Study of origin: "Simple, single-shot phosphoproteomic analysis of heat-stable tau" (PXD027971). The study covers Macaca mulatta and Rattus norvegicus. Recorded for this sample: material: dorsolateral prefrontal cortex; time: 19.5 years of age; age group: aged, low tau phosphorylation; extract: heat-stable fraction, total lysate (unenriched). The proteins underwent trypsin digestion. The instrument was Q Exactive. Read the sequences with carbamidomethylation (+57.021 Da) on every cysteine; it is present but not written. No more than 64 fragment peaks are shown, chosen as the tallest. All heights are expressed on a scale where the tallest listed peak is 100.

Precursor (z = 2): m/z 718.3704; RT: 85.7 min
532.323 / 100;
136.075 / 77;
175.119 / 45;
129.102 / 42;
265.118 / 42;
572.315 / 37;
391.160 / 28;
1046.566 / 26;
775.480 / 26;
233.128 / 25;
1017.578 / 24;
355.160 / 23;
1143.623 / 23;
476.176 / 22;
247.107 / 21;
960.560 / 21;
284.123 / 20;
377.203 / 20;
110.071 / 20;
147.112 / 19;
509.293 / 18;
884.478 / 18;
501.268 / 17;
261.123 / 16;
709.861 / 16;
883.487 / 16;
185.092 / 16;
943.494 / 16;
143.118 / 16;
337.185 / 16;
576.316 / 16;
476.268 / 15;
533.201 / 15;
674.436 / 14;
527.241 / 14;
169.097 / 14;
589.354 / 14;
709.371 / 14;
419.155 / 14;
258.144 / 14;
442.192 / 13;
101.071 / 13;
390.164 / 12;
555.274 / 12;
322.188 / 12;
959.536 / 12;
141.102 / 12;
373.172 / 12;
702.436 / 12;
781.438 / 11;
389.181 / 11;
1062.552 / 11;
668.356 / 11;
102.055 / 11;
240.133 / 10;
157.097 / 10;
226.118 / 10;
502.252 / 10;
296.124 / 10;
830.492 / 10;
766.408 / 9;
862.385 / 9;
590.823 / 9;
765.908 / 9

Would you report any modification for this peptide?
No.

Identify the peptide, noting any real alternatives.
EYPSEQIIVTEK (99%)

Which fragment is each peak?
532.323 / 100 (unknown);
136.075 / 77 (imm. Y);
175.119 / 45 (unknown);
129.102 / 42 (y1-H2O);
265.118 / 42 (a2);
572.315 / 37 (y10²⁺);
391.160 / 28 (unknown);
1046.566 / 26 (y9);
775.480 / 26 (unknown);
233.128 / 25 (unknown);
1017.578 / 24 (unknown);
355.160 / 23 (unknown);
1143.623 / 23 (y10);
476.176 / 22 (unknown);
247.107 / 21 (unknown);
960.560 / 21 (unknown);
284.123 / 20 (unknown);
377.203 / 20 (y3);
110.071 / 20 (unknown);
147.112 / 19 (y1);
509.293 / 18 (unknown);
884.478 / 18 (unknown);
501.268 / 17 (unknown);
261.123 / 16 (unknown);
709.861 / 16 (precursor-NH3²⁺);
883.487 / 16 (unknown);
185.092 / 16 (unknown);
943.494 / 16 (unknown);
143.118 / 16 (unknown);
337.185 / 16 (unknown);
576.316 / 16 (unknown);
476.268 / 15 (y4);
533.201 / 15 (unknown);
674.436 / 14 (unknown);
527.241 / 14 (unknown);
169.097 / 14 (unknown);
589.354 / 14 (y5);
709.371 / 14 (unknown);
419.155 / 14 (unknown);
258.144 / 14 (y2-H2O);
442.192 / 13 (int(PSEQ));
101.071 / 13 (imm. Q);
390.164 / 12 (b3);
555.274 / 12 (int(PSEQI));
322.188 / 12 (unknown);
959.536 / 12 (y8);
141.102 / 12 (unknown);
373.172 / 12 (unknown);
702.436 / 12 (y6);
781.438 / 11 (unknown);
389.181 / 11 (unknown);
1062.552 / 11 (unknown);
668.356 / 11 (int(PSEQII));
102.055 / 11 (a1);
240.133 / 10 (unknown);
157.097 / 10 (unknown);
226.118 / 10 (unknown);
502.252 / 10 (unknown);
296.124 / 10 (unknown);
830.492 / 10 (y7);
766.408 / 9 (unknown);
862.385 / 9 (unknown);
590.823 / 9 (unknown);
765.908 / 9 (unknown)

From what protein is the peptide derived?
DET1- and DDB1-associated protein 1 (DDA1, H9ENZ7, Macaca mulatta), residues 40 to 51; the same sequence is also encoded elsewhere (other genes: 2).

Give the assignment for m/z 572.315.
The peak at m/z 572.315 is assigned to y10²⁺, which represents the last 10 residues (PSEQIIVTEK), charge 2+.

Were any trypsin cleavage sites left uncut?
No site was missed.

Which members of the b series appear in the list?
b3.